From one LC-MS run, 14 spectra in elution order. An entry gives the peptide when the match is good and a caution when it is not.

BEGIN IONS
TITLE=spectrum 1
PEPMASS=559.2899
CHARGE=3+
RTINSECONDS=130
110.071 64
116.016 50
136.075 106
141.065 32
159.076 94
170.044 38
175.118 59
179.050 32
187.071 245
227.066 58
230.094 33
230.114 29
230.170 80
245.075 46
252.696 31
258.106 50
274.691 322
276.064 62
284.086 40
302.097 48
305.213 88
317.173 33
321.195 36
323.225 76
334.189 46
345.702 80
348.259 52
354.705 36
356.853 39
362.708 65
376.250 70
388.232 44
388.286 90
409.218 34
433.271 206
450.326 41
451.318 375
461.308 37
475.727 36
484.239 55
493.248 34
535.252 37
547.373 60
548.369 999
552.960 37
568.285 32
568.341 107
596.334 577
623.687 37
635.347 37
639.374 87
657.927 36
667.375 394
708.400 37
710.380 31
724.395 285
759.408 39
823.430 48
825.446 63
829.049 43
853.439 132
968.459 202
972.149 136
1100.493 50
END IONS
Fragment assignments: 451.318 (y1) | 548.369 (y2) | 274.691 (y2^2+) | 708.400 (y3) | 354.705 (y3^2+) | 823.430 (y4) | 376.250 (b1) | 433.271 (b2) | 596.334 (b3) | 667.375 (b4) | 724.395 (b5) | 853.439 (b6) | 968.459 (b7) | 348.259 (a1) | 568.341 (a3) | 639.374 (a4) | 825.446 (a6) | 159.076 (int(GE-28)) | 187.071 (int(GE)) | 227.066 (int(ED-18)) | 245.075 (int(ED)) | 258.106 (int(AGE)) | 276.064 (int(DC(cam))) | 284.086 (int(GED-18)) | 302.097 (int(GED)) | 136.075 (imm. Y) | 305.213 (intact tag)
Shortlist:
1) (tmtpro)-AGYAGEDC(cam)PK(tmtpro): 99%
Theoretical neutral mass: 1674.8533 Da
Error: -3.2 ppm
Bond coverage: 9 of 9

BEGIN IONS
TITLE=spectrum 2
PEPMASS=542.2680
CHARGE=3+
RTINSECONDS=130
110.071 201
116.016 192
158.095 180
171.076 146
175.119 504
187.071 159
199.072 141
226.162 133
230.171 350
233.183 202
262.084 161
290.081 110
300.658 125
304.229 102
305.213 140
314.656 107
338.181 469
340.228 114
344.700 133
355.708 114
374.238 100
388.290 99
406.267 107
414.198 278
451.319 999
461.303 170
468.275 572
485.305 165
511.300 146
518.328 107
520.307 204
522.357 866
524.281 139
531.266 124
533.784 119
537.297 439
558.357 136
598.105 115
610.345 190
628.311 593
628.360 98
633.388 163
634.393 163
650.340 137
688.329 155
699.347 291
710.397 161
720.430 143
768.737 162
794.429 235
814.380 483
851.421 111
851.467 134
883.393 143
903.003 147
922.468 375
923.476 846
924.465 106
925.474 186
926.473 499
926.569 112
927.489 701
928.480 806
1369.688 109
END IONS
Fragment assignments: 451.319 (y1) | 226.162 (y1^2+) | 522.357 (y2) | 926.473 (y5) | 468.275 (b1) | 628.311 (b2) | 699.347 (b3) | 814.380 (b4) | 633.388 (y3-18) | 305.213 (intact tag)
Shortlist:
1) (tmtpro)-YC(cam)ADC(cam)EAK(tmtpro): 99%
Theoretical neutral mass: 1623.7882 Da
Error: -3.7 ppm
Bond coverage: 6 of 7
Protein match: Stromal membrane-associated protein 1 (SMAP1, Q8IYB5)

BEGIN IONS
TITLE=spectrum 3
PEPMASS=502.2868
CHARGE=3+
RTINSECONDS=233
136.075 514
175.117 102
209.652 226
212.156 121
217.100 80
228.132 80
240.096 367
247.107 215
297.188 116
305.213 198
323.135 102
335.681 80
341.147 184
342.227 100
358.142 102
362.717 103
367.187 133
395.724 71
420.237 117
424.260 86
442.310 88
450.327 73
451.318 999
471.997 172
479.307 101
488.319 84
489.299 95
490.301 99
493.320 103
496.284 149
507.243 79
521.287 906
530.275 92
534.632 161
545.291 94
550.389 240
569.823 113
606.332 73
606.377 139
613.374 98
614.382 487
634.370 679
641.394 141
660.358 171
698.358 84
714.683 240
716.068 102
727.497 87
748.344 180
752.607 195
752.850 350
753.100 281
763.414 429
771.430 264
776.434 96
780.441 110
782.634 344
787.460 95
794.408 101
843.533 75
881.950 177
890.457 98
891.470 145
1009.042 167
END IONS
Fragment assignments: 451.318 (y1) | 614.382 (y2) | 420.237 (b1) | 521.287 (b2) | 634.370 (b3) | 763.414 (b4) | 891.470 (b5) | 606.377 (a3) | 496.284 (precursor-18^3+) | 136.075 (imm. Y) | 305.213 (intact tag)
Shortlist:
1) (tmtpro)-DTIEQYK(tmtpro): 98%
Theoretical neutral mass: 1503.8430 Da
Error: -2.9 ppm
Bond coverage: 6 of 6
Protein match: Unconventional myosin-Id (MYO1D, O94832)

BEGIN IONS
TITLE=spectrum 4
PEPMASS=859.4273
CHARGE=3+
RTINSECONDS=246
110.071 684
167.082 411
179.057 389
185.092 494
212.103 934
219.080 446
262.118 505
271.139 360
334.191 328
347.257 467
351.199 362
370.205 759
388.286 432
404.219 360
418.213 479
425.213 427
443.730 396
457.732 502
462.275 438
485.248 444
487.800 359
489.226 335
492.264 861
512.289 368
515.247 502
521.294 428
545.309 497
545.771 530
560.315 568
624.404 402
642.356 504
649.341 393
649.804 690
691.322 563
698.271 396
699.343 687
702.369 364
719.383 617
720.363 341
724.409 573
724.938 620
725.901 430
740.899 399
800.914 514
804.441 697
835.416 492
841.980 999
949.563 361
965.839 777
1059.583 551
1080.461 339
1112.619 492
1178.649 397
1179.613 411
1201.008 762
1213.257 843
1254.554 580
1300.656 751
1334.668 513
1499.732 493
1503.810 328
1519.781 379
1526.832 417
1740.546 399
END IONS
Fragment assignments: 1300.656 (y13) | 835.416 (b6)
Shortlist:
1) (tmtpro)-SSPGDSPSAVSPNLSPSASPTSSR: 60%

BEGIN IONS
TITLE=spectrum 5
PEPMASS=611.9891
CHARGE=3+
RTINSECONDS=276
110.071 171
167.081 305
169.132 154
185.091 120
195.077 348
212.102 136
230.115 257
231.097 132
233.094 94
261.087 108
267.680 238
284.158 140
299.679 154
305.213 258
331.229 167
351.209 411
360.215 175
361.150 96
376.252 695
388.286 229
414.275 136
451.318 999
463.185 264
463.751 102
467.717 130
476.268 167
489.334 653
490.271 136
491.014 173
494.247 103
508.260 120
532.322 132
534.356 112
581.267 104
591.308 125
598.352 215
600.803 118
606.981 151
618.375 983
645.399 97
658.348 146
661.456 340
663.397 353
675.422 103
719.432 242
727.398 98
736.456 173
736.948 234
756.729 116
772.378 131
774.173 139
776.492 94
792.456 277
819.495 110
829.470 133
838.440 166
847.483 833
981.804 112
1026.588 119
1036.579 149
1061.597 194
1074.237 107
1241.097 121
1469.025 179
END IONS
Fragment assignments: 451.318 (y1) | 598.352 (y2) | 299.679 (y2^2+) | 727.398 (y3) | 494.247 (y5^2+) | 376.252 (b1) | 489.334 (b2) | 618.375 (b3) | 719.432 (b4) | 847.483 (b5) | 534.356 (y2-64) | 267.680 (y2-64^2+) | 663.397 (y3-64) | 838.440 (y4-18) | 829.470 (b5-18) | 305.213 (intact tag)
Shortlist:
1) (tmtpro)-ALETQMEEM(ox)K(tmtpro): 99%
Theoretical neutral mass: 1832.9509 Da
Error: -3.0 ppm
Bond coverage: 8 of 9
Protein match: Myosin-11 (MYH11, P35749)

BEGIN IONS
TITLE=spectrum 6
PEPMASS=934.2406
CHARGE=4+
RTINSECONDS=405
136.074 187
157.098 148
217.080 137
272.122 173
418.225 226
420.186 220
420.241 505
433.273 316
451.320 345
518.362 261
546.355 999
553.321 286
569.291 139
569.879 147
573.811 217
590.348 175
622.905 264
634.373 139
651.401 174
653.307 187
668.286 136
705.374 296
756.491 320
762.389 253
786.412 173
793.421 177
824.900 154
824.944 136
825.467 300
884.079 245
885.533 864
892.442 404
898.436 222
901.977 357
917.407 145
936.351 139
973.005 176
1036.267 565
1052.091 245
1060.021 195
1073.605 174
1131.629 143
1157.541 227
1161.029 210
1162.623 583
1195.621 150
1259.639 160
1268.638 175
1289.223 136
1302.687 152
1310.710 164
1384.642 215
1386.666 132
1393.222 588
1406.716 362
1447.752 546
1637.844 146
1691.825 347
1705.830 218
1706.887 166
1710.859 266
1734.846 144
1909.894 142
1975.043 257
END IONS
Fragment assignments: 451.320 (y1) | 651.401 (y3) | 825.467 (y5) | 1268.638 (y22^2+) | 433.273 (b1) | 546.355 (b2) | 756.491 (b4) | 885.533 (b5) | 1406.716 (b24^2+) | 634.373 (y3-17) | 1259.639 (y22-18^2+) | 1706.887 (b14-17) | 518.362 (a2) | 272.122 (int(SPS)) | 653.307 (int(PLEPES)) | 668.286 (int(PPQEES))
Shortlist:
1) (tmtpro)-QLPLEPESPSGQVGPRPAPPQEESPSSEAK(tmtpro): 90%
Theoretical neutral mass: 3732.9456 Da
Error: -3.3 ppm
Bond coverage: 9 of 29
Protein match: MAP7 domain-containing protein 1 (MAP7D1, Q3KQU3)

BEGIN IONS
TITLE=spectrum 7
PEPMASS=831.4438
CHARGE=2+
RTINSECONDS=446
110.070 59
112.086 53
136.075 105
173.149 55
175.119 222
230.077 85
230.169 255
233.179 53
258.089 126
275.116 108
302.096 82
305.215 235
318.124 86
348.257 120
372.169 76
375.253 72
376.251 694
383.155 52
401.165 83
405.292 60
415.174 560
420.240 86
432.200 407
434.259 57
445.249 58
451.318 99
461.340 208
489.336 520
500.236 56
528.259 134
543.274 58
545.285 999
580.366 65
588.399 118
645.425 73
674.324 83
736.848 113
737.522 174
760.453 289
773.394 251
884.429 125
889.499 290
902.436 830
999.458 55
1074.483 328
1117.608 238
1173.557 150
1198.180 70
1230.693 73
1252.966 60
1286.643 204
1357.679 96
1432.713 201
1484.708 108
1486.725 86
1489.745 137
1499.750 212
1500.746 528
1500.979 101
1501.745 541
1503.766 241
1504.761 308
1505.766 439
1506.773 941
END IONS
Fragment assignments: 175.119 (y1) | 432.200 (y3) | 545.285 (y4) | 674.324 (y5) | 773.394 (y6) | 902.436 (y7) | 1074.483 (y9) | 1173.557 (y10) | 1286.643 (y11) | 376.251 (b1) | 489.336 (b2) | 588.399 (b3) | 645.425 (b4) | 760.453 (b5) | 889.499 (b6) | 1117.608 (b8) | 1230.693 (b9) | 318.124 (y2-17) | 415.174 (y3-17) | 528.259 (y4-17) | 884.429 (y7-18) | 999.458 (y8-18) | 500.236 (y8-18^2+) | 348.257 (a1) | 461.340 (a2) | 258.089 (int(PC(cam))) | 302.096 (int(GDE)) | 401.165 (int(VGDE)) | 112.086 (imm. R-17) | 305.215 (intact tag)
Shortlist:
1) (tmtpro)-ALVGDEVELPC(cam)R: 99%
Theoretical neutral mass: 1660.8779 Da
Error: -2.9 ppm
Bond coverage: 10 of 11
Protein match: Myelin-oligodendrocyte glycoprotein (MOG, Q16653)

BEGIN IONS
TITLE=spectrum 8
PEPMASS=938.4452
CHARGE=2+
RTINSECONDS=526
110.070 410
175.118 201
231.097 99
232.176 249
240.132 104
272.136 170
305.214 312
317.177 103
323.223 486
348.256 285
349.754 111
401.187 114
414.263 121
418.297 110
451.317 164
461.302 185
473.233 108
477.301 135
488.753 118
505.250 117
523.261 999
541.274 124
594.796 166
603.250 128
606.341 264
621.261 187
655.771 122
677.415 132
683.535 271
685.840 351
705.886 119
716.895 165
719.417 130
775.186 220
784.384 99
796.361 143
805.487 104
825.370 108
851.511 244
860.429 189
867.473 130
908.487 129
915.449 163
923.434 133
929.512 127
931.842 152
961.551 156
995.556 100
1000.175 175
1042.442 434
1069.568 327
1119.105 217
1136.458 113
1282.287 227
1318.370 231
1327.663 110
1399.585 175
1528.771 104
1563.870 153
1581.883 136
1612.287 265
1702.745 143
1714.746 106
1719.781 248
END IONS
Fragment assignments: 175.118 (y1) | 523.261 (y4) | 1042.442 (y8) | 1399.585 (y11) | 477.301 (b2) | 606.341 (b3) | 272.136 (y2-17) | 505.250 (y4-18) | 621.261 (y5-17) | 348.256 (a1) | 305.214 (intact tag)
Shortlist:
1) (tmtpro)-ATEVEMSWDSFNR: 90%
Theoretical neutral mass: 1874.8794 Da
Error: -1.9 ppm
Bond coverage: 5 of 12
Protein match: Advillin (AVIL, O75366)

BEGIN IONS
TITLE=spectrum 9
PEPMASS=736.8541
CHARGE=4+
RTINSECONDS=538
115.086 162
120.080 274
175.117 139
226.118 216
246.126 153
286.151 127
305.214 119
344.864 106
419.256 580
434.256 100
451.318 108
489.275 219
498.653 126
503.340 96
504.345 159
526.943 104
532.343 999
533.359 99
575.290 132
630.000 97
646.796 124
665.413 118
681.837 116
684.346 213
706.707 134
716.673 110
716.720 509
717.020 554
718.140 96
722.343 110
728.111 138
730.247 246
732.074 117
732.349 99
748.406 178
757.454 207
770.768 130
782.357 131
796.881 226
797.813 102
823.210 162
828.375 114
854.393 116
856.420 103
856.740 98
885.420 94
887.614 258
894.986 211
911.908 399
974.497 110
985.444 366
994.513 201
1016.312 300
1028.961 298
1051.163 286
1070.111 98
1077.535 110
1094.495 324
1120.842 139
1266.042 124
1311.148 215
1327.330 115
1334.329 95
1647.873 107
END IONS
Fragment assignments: 175.117 (y1) | 489.275 (y4) | 1077.535 (y9) | 681.837 (y11^2+) | 796.881 (y13^2+) | 854.393 (y14^2+) | 911.908 (y15^2+) | 985.444 (y16^2+) | 1028.961 (y17^2+) | 1094.495 (y18^2+) | 419.256 (b1) | 532.343 (b2) | 757.454 (b4) | 504.345 (a2) | 732.349 (precursor-18^4+) | 120.080 (imm. F) | 305.214 (intact tag)
Shortlist:
1) (tmtpro)-NIPQMSFDDTEREPDQTFSLNR: 99%
Theoretical neutral mass: 2943.3993 Da
Error: -4.1 ppm
Bond coverage: 12 of 21
Protein match: PITH domain-containing protein 1 (PITHD1, Q9GZP4)

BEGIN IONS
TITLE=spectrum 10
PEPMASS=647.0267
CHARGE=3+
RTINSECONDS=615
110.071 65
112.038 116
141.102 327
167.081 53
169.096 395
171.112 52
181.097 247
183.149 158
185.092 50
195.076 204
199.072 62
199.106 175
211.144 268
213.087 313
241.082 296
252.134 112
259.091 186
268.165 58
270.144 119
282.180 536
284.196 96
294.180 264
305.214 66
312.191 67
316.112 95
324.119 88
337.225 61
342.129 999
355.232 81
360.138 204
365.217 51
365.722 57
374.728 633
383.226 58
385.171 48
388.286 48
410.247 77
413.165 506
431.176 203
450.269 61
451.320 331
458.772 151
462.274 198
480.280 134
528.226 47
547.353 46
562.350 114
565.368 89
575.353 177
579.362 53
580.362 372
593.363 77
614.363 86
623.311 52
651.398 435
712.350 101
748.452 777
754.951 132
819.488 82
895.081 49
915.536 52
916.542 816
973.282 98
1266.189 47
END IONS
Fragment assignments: 451.320 (y1) | 580.362 (y2) | 651.398 (y3) | 748.452 (y4) | 374.728 (y4^2+) | 819.488 (y5) | 410.247 (y5^2+) | 916.542 (y6) | 458.772 (y6^2+) | 614.363 (y9^2+) | 754.951 (y12^2+) | 259.091 (b2) | 360.138 (b3) | 431.176 (b4) | 528.226 (b5) | 712.350 (b7) | 562.350 (y2-18) | 365.722 (y4-18^2+) | 241.082 (b2-18) | 342.129 (b3-18) | 413.165 (b4-18) | 141.102 (int(AP-28)) | 169.096 (int(AP)) | 171.112 (int(PT-28)) | 181.097 (int(PT-18)) | 183.149 (int(PL-28)) | 199.106 (int(PT)) | 211.144 (int(PL)) | 252.134 (int(TAP-18)) | 270.144 (int(TAP)) | 282.180 (int(APL)) | 294.180 (int(PTI-18)) | 312.191 (int(PTI)) | 383.226 (int(TAPL)) | 480.280 (int(PLAPT)) | 593.363 (int(PLAPTI)) | 305.214 (intact tag)
Shortlist:
1) (ac)-SETAPLAPTIPAPAEK(tmtpro): 99%
Theoretical neutral mass: 1938.0634 Da
Error: -2.7 ppm
Bond coverage: 11 of 15
Protein match: Histone H1.3 (H1-3, P16402)

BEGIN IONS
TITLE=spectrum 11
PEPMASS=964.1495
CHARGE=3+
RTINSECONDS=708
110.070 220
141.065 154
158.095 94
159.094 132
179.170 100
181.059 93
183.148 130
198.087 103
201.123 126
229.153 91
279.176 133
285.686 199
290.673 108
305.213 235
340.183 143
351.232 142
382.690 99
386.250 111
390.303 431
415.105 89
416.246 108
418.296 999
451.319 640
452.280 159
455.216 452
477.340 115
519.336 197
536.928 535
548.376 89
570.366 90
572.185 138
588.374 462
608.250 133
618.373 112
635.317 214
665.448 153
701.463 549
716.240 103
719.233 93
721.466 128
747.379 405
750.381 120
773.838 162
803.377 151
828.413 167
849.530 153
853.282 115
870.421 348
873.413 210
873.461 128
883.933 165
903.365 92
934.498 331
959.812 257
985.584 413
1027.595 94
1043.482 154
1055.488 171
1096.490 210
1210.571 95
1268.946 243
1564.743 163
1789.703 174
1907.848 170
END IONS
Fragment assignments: 451.319 (y1) | 588.374 (y2) | 701.463 (y3) | 351.232 (y3^2+) | 1564.743 (y10) | 418.296 (b1) | 985.584 (b6) | 570.366 (y2-18) | 1027.595 (y6-18) | 390.303 (a1) | 340.183 (int(PLE)) | 572.185 (int(PEDDD)) | 110.070 (imm. H) | 159.094 (imm. W) | 305.213 (intact tag)
Shortlist:
1) (tmtpro)-IPLEDIPEDDDEC(cam)SAWLHK(tmtpro): 90%
Theoretical neutral mass: 2889.4352 Da
Error: -2.9 ppm
Bond coverage: 6 of 18
Protein match: 1-acyl-sn-glycerol-3-phosphate acyltransferase delta (AGPAT4, Q9NRZ5)

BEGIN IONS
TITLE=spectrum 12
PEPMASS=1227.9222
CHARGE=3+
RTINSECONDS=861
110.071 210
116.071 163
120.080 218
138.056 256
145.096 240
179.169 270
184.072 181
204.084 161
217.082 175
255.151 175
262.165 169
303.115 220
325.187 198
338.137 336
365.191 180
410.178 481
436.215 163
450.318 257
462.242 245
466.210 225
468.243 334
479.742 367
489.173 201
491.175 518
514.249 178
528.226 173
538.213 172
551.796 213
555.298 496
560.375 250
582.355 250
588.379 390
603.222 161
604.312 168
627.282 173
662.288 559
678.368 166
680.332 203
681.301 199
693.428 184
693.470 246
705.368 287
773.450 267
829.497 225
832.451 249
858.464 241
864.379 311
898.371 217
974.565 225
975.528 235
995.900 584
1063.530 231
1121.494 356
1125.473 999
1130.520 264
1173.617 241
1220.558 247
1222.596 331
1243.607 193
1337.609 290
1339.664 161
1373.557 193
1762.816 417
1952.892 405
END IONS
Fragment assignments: 582.355 (y2) | 858.464 (y4) | 551.796 (y6^2+) | 1173.617 (y7) | 1220.558 (b9) | 1222.596 (y19-18^2+) | 560.375 (a3) | 120.080 (imm. F)
Shortlist:
1) (tmtpro)-SPVDESGDEVQYGDVPVENGMAPFFEMK(tmtpro): 90%
Theoretical neutral mass: 3680.7512 Da
Error: -1.7 ppm
Bond coverage: 5 of 27
Protein match: Palladin (PALLD, Q8WX93)

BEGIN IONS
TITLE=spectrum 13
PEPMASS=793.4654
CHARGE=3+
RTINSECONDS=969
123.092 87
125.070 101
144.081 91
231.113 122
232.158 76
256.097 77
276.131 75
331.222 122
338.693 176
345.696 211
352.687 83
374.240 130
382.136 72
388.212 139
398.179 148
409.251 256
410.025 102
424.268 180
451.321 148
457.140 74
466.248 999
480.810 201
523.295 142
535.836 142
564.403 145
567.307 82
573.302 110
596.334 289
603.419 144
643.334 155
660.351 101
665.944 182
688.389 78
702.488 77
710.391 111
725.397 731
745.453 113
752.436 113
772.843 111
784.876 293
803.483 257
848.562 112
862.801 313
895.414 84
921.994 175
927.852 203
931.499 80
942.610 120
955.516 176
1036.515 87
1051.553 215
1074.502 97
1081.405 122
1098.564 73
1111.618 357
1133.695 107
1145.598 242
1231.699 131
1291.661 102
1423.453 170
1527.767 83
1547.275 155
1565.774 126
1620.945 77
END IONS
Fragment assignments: 451.321 (y1) | 564.403 (y2) | 424.268 (y4^2+) | 480.810 (y5^2+) | 567.307 (b2) | 352.687 (b3^2+) | 931.499 (b5) | 466.248 (b5^2+) | 596.334 (b7^2+) | 660.351 (b8^2+)
Shortlist:
1) (tmtpro)-DFHINLFQVLPWLK(tmtpro): 99%
Theoretical neutral mass: 2377.3808 Da
Error: -2.7 ppm
Bond coverage: 9 of 13
Protein match: Complement factor B (CFB, P00751)

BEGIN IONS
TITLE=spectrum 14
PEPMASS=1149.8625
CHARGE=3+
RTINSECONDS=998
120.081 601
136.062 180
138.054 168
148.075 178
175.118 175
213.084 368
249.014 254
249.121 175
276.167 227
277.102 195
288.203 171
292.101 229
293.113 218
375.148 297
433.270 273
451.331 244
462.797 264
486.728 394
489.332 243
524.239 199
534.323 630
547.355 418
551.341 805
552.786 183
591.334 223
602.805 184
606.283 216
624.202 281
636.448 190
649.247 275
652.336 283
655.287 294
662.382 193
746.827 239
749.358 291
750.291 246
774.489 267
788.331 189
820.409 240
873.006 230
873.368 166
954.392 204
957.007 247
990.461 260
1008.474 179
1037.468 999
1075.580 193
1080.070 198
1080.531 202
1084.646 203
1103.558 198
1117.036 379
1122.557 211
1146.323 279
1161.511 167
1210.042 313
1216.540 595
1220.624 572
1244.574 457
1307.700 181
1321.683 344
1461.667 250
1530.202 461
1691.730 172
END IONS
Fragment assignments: 175.118 (y1) | 524.239 (y4) | 655.287 (y5) | 873.368 (y7) | 1216.540 (y10) | 749.358 (b4) | 820.409 (b5) | 1008.474 (b7) | 1220.624 (b9) | 1321.683 (b10) | 990.461 (b7-18) | 1103.558 (b8-18)
Shortlist:
1) (tmtpro)-EEDAASTLVTGSEYETMLTEIMSMGYER: 90%
Theoretical neutral mass: 3446.5740 Da
Error: -2.4 ppm
Bond coverage: 10 of 27
Protein match: UV excision repair protein RAD23 homolog A (RAD23A, P54725)

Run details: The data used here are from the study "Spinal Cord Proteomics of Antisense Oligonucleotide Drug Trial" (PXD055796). Sample source (organism): Homo sapiens. Recorded for this sample: run type: fraction series; material: spinal cord tissue; extract: high-pH reversed-phase peptide fraction; fraction: 62. The proteins had been digested by trypsin. Instrument used: Orbitrap Astral. Fragmentation used: HCD.